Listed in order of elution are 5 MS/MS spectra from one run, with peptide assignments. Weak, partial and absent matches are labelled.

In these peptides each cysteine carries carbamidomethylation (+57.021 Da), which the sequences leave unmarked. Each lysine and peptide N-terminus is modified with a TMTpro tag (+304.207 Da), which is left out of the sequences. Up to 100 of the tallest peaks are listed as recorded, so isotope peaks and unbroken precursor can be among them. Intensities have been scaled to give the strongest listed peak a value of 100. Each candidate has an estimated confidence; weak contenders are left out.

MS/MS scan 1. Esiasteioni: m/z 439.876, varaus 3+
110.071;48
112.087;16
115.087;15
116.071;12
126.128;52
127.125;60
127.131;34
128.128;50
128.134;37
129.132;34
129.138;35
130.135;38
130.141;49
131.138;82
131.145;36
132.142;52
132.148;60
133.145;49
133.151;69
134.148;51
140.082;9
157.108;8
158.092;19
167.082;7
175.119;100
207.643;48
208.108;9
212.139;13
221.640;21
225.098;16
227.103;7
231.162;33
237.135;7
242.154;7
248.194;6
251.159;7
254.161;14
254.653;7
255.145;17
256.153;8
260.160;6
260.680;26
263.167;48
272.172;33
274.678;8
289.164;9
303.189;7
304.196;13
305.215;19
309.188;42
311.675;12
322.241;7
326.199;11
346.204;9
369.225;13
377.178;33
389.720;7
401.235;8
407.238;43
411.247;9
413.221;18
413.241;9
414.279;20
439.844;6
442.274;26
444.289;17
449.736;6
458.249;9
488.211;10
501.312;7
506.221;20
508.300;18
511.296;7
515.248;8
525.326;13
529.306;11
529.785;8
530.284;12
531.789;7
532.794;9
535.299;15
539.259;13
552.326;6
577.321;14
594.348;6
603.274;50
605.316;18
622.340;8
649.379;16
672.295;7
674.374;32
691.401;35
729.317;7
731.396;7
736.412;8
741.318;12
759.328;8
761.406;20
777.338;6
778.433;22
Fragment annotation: 175.119 y1 +R; 377.178 y3 +SD; 506.221 y4 +E; 603.274 y5 +P; 231.162 b1++ +R; 274.678 b2++ +S; 157.108 y1-H2O; 158.092 y1-NH3; 488.211 y4-H2O; 672.295 y6-H3PO4; 759.328 y7-H3PO4; 309.188 b3-H3PO4++; 112.087 imm(R-NH3); 305.215 tag ion; 126.128 tag reporter; 127.125 tag reporter; 127.131 tag reporter; 128.128 tag reporter; 128.134 tag reporter; 129.132 tag reporter; 129.138 tag reporter; 130.135 tag reporter; 130.141 tag reporter; 131.138 tag reporter; 131.145 tag reporter; 132.142 tag reporter; 132.148 tag reporter; 133.145 tag reporter; 133.151 tag reporter; 134.148 tag reporter
Leading candidate: RSS(ph)PESDR
Confidence: 95%

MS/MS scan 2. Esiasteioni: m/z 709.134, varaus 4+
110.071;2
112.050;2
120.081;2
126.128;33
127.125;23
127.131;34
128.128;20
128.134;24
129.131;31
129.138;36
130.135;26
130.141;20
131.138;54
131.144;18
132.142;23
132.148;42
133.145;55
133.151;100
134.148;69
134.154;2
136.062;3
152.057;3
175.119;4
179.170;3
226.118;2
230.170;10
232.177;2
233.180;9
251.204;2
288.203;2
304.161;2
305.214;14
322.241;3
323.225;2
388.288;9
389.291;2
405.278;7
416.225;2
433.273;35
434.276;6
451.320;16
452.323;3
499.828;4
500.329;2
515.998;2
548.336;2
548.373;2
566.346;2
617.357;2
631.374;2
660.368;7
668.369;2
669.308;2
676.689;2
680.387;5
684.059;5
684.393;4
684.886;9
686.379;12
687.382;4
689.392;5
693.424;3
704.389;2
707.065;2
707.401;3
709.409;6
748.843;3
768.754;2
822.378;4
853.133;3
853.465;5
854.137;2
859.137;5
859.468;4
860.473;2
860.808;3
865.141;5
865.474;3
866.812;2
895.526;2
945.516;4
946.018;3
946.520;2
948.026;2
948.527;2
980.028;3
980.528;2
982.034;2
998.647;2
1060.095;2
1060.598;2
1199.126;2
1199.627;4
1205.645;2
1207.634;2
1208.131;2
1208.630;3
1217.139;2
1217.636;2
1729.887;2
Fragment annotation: 451.320 y1 +K; 566.346 y2 +D; 998.647 y3 +K; 499.828 y3++; 515.998 y5+++ +KD; 895.526 y7++ +ED; 684.059 y9+++ +PY; 433.273 b1 +Q; 617.357 b3 +PS; 548.336 y2-H2O; 1060.095 y10-H3PO4++; 686.379 b4-H3PO4; 405.278 a1; 305.214 tag ion; 126.128 tag reporter; 127.125 tag reporter; 127.131 tag reporter; 128.128 tag reporter; 128.134 tag reporter; 129.131 tag reporter; 129.138 tag reporter; 130.135 tag reporter; 130.141 tag reporter; 131.138 tag reporter; 131.144 tag reporter; 132.142 tag reporter; 132.148 tag reporter; 133.145 tag reporter; 133.151 tag reporter; 134.148 tag reporter; 134.154 tag reporter; 434.276 b1 M+1; 452.323 y1 M+1; 500.329 y3++ M+1; 684.393 y9+++ M+1; 687.382 b4-H3PO4 M+1; 1060.598 y10-H3PO4++ M+1
Leading candidate: QPSS(ph)PYEDKDKDK
Confidence: 90%
Other possibilities: QPSSPY(ph)EDKDKDK (prob. 10%)
The fragments leave the site open.

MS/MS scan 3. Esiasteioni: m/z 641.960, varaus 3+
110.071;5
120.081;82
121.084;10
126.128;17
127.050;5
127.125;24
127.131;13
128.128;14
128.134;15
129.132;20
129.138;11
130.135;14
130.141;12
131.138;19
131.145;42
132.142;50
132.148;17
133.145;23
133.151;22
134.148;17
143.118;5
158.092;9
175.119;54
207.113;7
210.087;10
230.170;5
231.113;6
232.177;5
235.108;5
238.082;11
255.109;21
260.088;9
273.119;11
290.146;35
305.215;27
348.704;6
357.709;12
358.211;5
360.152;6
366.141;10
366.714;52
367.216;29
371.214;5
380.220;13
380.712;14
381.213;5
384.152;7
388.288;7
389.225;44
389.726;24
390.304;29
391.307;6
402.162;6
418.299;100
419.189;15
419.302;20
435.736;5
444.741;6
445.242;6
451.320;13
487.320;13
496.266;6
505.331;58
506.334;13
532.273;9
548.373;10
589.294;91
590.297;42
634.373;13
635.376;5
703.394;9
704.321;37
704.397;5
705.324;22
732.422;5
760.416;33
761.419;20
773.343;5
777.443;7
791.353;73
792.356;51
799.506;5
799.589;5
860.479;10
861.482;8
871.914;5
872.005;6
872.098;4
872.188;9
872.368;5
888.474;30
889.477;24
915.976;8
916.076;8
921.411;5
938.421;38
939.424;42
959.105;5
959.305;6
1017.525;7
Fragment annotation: 175.119 y1 +R; 290.146 y2 +D; 419.189 y3 +E; 532.273 y4 +L; 589.294 y5 +G; 704.321 y6 +D; 791.353 y7 +S; 938.421 y8 +F; 418.299 b1 +I; 505.331 b2 +S; 634.373 b3 +E; 158.092 y1-NH3; 273.119 y2-NH3; 402.162 y3-NH3; 773.343 y7-H2O; 487.320 b2-H2O; 703.394 b4-H3PO4; 760.416 b5-H3PO4; 888.474 b6-H3PO4; 390.304 a1; 207.113 int(FS-CO); 235.108 int(FS); 260.088 int(SDG); 120.081 imm(F); 305.215 tag ion; 126.128 tag reporter; 127.125 tag reporter; 127.131 tag reporter; 128.128 tag reporter; 128.134 tag reporter; 129.132 tag reporter; 129.138 tag reporter; 130.135 tag reporter; 130.141 tag reporter; 131.138 tag reporter; 131.145 tag reporter; 132.142 tag reporter; 132.148 tag reporter; 133.145 tag reporter; 133.151 tag reporter; 134.148 tag reporter; 121.084 imm(F) M+1; 391.307 a1 M+1; 419.302 b1 M+1; 506.334 b2 M+1; 590.297 y5 M+1; 635.376 b3 M+1; 704.397 b4-H3PO4 M+1; 705.324 y6 M+1; 761.419 b5-H3PO4 M+1; 792.356 y7 M+1; 889.477 b6-H3PO4 M+1; 939.424 y8 M+1
Leading candidate: ISES(ph)GQFSDGLEDR
Confidence: 99%

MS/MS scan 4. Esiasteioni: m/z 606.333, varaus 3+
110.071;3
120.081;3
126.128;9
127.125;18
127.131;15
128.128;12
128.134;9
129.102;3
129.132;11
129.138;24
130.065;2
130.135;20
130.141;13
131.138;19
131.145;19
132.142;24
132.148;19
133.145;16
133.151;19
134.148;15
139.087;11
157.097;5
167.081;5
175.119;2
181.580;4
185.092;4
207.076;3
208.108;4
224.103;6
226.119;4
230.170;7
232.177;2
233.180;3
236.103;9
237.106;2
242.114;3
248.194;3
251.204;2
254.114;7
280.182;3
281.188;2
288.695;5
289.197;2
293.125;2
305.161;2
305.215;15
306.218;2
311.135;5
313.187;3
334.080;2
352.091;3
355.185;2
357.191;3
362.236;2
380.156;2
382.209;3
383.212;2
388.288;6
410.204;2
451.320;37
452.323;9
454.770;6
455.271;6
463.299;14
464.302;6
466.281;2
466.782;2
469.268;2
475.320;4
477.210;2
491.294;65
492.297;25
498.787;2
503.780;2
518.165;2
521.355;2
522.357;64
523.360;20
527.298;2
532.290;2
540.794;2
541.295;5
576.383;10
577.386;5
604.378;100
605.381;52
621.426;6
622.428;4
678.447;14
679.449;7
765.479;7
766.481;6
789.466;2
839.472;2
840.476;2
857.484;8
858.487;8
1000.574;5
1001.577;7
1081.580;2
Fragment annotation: 451.320 y1 +K; 522.357 y2 +A; 621.426 y3 +V; 678.447 y4 +G; 765.479 y5 +S; 491.294 b1 +W; 604.378 b2 +L; 466.281 y7-H3PO4++; 857.484 b5-H3PO4; 463.299 a1; 576.383 a2; 129.102 int(GV-CO); 157.097 int(GV); 167.081 int(PS-H2O); 185.092 int(PS); 224.103 int(PSG-H2O); 242.114 int(PSG); 334.080 int(PSS(ph)-H2O); 352.091 int(PSS(ph)); 305.215 tag ion; 126.128 tag reporter; 127.125 tag reporter; 127.131 tag reporter; 128.128 tag reporter; 128.134 tag reporter; 129.132 tag reporter; 129.138 tag reporter; 130.135 tag reporter; 130.141 tag reporter; 131.138 tag reporter; 131.145 tag reporter; 132.142 tag reporter; 132.148 tag reporter; 133.145 tag reporter; 133.151 tag reporter; 134.148 tag reporter; 306.218 tag ion M+1; 452.323 y1 M+1; 464.302 a1 M+1; 466.782 y7-H3PO4++ M+1; 492.297 b1 M+1; 523.360 y2 M+1; 577.386 a2 M+1; 605.381 b2 M+1; 622.428 y3 M+1; 679.449 y4 M+1; 766.481 y5 M+1; 858.487 b5-H3PO4 M+1
Leading candidate: WLPSS(ph)PSGVAK
Confidence: 98%

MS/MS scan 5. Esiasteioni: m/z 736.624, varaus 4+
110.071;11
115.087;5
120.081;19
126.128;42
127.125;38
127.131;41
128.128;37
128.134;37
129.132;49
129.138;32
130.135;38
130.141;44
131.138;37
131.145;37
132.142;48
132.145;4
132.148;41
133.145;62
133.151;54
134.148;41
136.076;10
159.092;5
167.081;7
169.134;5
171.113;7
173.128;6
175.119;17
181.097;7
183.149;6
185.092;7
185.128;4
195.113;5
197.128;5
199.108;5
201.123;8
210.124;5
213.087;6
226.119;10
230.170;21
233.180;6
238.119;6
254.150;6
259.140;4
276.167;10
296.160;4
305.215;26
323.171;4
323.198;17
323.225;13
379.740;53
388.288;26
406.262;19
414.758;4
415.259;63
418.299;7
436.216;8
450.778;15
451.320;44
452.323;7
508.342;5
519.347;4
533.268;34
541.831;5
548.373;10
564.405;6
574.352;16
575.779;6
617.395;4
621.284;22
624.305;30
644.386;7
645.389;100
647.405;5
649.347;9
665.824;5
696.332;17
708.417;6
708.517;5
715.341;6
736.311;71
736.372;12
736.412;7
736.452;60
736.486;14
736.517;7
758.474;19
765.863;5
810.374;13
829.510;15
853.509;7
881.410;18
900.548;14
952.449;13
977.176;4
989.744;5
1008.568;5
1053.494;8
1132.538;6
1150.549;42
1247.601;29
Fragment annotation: 175.119 y1 +R; 436.216 y4 +SSS; 533.268 y5 +P; 696.332 y6 +Y; 810.374 y7 +N; 881.410 y8 +A; 952.449 y9 +A; 1053.494 y10 +T; 1150.549 y11 +P; 575.779 y11++; 1247.601 y12 +P; 624.305 y12++; 406.262 b1 +T; 574.352 b3 +PA; 645.389 b4 +A; 758.474 b5 +L; 829.510 b6 +A; 900.548 b7 +A; 1132.538 y11-H2O; 665.824 y13-H3PO4++; 617.395 a4; 167.081 int(PS-H2O); 171.113 int(PT-CO); 173.128 int(LS-CO); 181.097 int(PT-H2O); 185.092 int(PS); 185.128 int(AL); 195.113 int(PP); 199.108 int(PT); 201.123 int(LS); 296.160 int(PPT); 136.076 imm(Y); 305.215 tag ion; 126.128 tag reporter; 127.125 tag reporter; 127.131 tag reporter; 128.128 tag reporter; 128.134 tag reporter; 129.132 tag reporter; 129.138 tag reporter; 130.135 tag reporter; 130.141 tag reporter; 131.138 tag reporter; 131.145 tag reporter; 132.142 tag reporter; 132.145 tag reporter; 132.148 tag reporter; 133.145 tag reporter; 133.151 tag reporter; 134.148 tag reporter
Leading candidate: TPAALAALSLTGSGT(ph)PPTAANYPSSSR
Confidence: 60%
Other possibilities: TPAALAALS(ph)LTGSGTPPTAANYPSSSR (prob. 30%); TPAALAALSLTGS(ph)GTPPTAANYPSSSR (prob. 5%)
The fragments leave the site open.

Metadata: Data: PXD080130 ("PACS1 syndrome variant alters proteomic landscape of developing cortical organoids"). The sample derives from Homo sapiens. Organoids were sonicated and digested with trypsin on S-Traps, then labelled in five TMTpro 16-plexes with a pooled reference channel. Peptides were split for high-pH reverse-phase fractionation (8 fractions) and Fe-NTA phosphopeptide enrichment (5 fractions), then analysed on an Orbitrap Fusion Lumos. Recorded for this sample: material: cortical organoids. The protease here was trypsin. Tandem mass spectra were obtained on Orbitrap Fusion Lumos by means of HCD fragmentation.